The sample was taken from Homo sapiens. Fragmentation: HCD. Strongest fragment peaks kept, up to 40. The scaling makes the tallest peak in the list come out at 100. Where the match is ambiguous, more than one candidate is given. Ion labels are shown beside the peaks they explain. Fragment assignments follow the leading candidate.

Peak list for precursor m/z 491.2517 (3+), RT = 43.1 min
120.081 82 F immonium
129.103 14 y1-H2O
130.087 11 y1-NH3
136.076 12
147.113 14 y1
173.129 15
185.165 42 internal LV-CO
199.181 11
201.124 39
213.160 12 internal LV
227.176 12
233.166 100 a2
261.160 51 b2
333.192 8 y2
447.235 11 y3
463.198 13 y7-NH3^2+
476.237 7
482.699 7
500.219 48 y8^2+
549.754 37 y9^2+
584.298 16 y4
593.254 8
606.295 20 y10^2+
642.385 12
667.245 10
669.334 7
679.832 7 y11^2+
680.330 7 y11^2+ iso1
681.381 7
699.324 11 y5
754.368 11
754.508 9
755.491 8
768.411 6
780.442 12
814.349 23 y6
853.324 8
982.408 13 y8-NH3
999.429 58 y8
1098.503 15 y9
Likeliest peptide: LFLVGQDDHNWK
Estimated probability: 99%
Competing matches: n/a
Modified residues: none | Formula: C68H98N18O19 | Theoretical neutral mass: 1470.7256 Da | Explained intensity: 75% | Order not fixed by the main ion series: G5-Q6